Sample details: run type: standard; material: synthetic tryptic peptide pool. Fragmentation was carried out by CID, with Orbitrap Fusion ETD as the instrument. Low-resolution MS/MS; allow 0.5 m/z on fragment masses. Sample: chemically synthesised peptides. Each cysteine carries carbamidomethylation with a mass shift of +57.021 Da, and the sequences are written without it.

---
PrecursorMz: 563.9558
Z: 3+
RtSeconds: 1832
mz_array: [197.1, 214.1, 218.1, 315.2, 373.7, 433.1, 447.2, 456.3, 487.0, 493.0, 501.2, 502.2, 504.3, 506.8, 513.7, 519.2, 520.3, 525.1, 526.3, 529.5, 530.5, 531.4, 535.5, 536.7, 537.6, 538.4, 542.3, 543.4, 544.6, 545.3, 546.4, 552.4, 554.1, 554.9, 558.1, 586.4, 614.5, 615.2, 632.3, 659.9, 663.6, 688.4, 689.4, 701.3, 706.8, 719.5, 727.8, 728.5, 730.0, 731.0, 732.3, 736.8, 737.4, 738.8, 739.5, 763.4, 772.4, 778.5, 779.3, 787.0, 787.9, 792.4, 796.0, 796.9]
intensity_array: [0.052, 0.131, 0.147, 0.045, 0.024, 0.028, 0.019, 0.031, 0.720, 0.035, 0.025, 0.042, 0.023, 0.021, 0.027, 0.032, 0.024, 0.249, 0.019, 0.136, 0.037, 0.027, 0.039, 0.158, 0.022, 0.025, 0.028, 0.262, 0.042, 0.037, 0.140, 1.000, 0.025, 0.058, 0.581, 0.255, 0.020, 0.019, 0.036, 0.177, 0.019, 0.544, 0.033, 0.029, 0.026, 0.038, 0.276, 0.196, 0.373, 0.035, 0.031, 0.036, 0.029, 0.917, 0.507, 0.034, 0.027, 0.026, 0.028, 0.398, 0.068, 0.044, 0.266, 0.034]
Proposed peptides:
#1 VNTGFLM[Oxidation]SSYKVEAK - 99%
PTMs: oxidation on M7; Mass error: +0.7 ppm; Intensity explained: 43%; Backbone bonds with an ion: 10 of 14; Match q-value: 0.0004; Residues the ladder does not order: Y10-E13
Ion assignments: 218.1 is y2 +AK | 737.4 is y6 | 456.3 is y8^2+ +SS | 586.4 is y10^2+ +LM[Oxidation] | 659.9 is y11^2+ +F | 688.4 is y12^2+ +G | 738.8 is y13^2+ +T | 796.0 is y14^2+ +N | 214.1 is b2 +VN | 315.2 is b3 +T | 519.2 is b5 +GF | 632.3 is b6 +L | 779.3 is b7 +M[Oxidation] | 772.4 is b14^2+ | 525.1 is y14-18^3+ | 727.8 is b13-18^2+ | 558.1 is parent-18^3+